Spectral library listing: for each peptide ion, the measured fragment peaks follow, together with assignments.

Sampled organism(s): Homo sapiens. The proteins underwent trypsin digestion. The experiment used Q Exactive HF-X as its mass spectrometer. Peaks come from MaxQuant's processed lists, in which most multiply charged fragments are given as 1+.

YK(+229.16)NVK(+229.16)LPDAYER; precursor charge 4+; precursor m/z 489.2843
1802.091   12
1799.079   13
1525.796   6
1467.832   6
1313.718   2
1221.689   9
1164.685   3
1105.715   2
1091.700   14 b5
1085.656   7
1068.749   3
1063.705   6 a5
984.662   8
940.610   2
823.990   4
821.547   3
814.557   2
750.344   23 y6
653.291   7 y5
635.374   12 b3
624.368   3
595.033   2
576.688   2
571.378   2 int. K(+229.16)NV
549.378   3
538.263   19 y4
521.330   16 b2
487.309   7
472.296   5
465.323   4
458.277   11
457.786   13
429.285   2
386.261   23
376.277   12
343.255   3
330.271   9
329.239   3
313.246   9
301.245   3
287.136   2 y2-NH3
286.195   3
284.125   6 int. PDA
262.151   2
248.181   13
230.171   100 intact tag
229.167   3
215.140   5
214.715   4
213.088   4
188.160   3
186.153   3
186.124   4
175.119   30 y1
173.150   3
158.093   5 y1-NH3
156.124   2
136.076   37 imm Y
120.081   5
116.071   3
115.087   2
112.087   3 imm R-NH3
110.072   25
102.055   4 imm E
Conf.: 0.99

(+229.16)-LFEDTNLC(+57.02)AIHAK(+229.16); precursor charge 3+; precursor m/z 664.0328
1953.071   4
1327.822   70
1293.638   5 b9
1222.601   8 b8
1173.706   7
1171.695   9
1131.591   4
1062.570   14 b7
1034.577   4 a7
999.588   8
949.486   38 b6
931.476   6 b6-H2O
929.530   4
896.532   10
887.506   38
835.442   15 b5
817.432   8 b5-H2O
790.453   4
781.505   3
768.495   4 y5
734.394   26 b4
697.458   9 y4
668.420   6
661.410   9
619.367   12 b3
584.374   71 y3
563.341   10
548.326   19
492.303   5
490.324   10 b2
447.314   62 y2
442.324   50
441.321   4
433.298   62
432.295   5
414.329   9
393.235   5
376.277   45 y1
343.255   13 b1
329.240   70
328.256   5
328.236   5
315.260   7 a1
301.245   22
251.151   3
248.182   9
232.076   4
230.171   100 intact tag
229.167   5
227.103   5
209.104   6
188.160   5
186.153   5
181.109   3
176.160   5
175.157   3
175.119   9
173.150   8
155.126   3
136.076   10
133.043   14 imm C(cam)
120.081   16 imm F
110.072   45 imm H
102.055   4 imm E
Conf.: 0.99

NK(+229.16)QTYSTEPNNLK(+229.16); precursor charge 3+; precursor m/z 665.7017
1900.115   4
1181.603   8 b8
1016.533   4
1006.430   4
951.513   5 b6
926.535   4
864.483   8 b5
836.486   20 a5
814.501   100 y5
812.448   7
797.476   11 y5-NH3
794.437   4
780.447   7
772.871   4
728.416   17
717.449   31 y4
701.419   15 b4
700.423   5 y4-NH3
683.402   10 b4-H2O
603.405   36 y3
600.369   15 b3
590.384   4
583.341   5 b3-NH3
582.358   6 b3-H2O
572.374   7 a3
569.352   5
489.361   34 y2
489.336   4
487.310   6
472.310   21 b2
461.258   4
399.742   5
386.261   6
376.277   84 y1
361.241   12
351.212   4 b4²⁺
344.214   18
330.271   5
326.147   17 int. PNN
316.219   4
313.245   6
300.120   5
265.119   5 int. TY
248.181   10
246.157   4
237.124   14 int. TY-CO
230.171   94 intact tag
229.094   4 int. NN
212.104   24 int. PN
209.093   4
188.160   5
184.109   4 int. PN-CO
181.098   5
176.160   4
175.120   13
173.150   8
171.077   7
167.082   8
155.126   4
136.076   46 imm Y
115.087   6
110.072   18
102.055   7 imm E
101.071   6 imm Q
Conf.: 0.99

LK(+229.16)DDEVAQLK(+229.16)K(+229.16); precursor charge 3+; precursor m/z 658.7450
1818.104   79
1816.098   29
1802.087   7
1799.074   8
1745.062   8
1665.980   4
1663.991   4
1659.970   7
1631.979   13
1616.965   6
1598.959   5 b10
1589.936   2
1503.883   8 y9
1476.854   3
1388.854   10 y8
1348.761   2
1273.828   9 y7
1255.814   2 y7-H2O
1233.740   2
1183.711   2
1144.786   5 y6
1128.613   4 b8
1045.717   13 y5
1042.624   2
1000.553   3 b7
974.679   9 y4
929.517   4 b6
901.522   3 a6
888.592   2
846.619   8 y3
830.446   7 b5
733.536   6 y2
701.405   13 b4
586.378   10 b3
578.417   3
471.350   6 b2
394.259   2
386.262   3
376.277   19 y1
343.255   14
341.183   5
330.271   2
315.260   10
313.244   3
244.130   5
230.171   100 intact tag
229.168   3
188.160   6
186.153   7
176.160   7
175.157   5
175.119   8
173.150   9
158.137   9
158.130   5
157.133   2
156.124   11
155.126   10
141.102   2
136.076   2
120.081   7
110.072   6
102.055   3 imm E
101.071   3 imm Q
Conf.: 0.99